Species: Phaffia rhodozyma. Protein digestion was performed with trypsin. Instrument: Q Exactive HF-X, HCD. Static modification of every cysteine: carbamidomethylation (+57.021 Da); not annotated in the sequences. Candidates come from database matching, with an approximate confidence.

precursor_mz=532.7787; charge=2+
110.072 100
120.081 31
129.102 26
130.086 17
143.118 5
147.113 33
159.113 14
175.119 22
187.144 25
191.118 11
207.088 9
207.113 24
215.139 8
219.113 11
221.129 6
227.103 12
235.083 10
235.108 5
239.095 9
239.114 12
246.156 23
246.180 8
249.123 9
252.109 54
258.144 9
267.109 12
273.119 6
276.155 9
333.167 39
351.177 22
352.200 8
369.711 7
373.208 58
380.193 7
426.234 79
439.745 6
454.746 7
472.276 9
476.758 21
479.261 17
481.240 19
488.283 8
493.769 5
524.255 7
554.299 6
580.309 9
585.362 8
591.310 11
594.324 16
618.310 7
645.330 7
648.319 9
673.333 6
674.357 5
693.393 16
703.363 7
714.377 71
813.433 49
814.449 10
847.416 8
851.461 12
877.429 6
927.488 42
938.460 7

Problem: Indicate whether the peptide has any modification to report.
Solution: The answer is no.

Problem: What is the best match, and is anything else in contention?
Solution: HNVPEIEAR
Est. probability: 0.99

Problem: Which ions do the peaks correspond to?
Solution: {"imm H": 110.072, "y1": 175.119, "b2-NH3": 235.083, "y2": 246.156, "b2": 252.109, "b3-H2O": 333.167, "b3": 351.177, "y4": 488.283, "b6-NH3": 673.333, "y6": 714.377, "y8": 927.488}

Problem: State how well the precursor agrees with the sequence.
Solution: The theoretical m/z is 532.7778, which gives an error of +1.7 ppm.

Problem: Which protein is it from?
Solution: Actin-related protein 2/3 complex subunit 4 (A0A0F7SFZ3), residues 33 to 41.

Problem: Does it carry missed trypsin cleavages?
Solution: None were missed.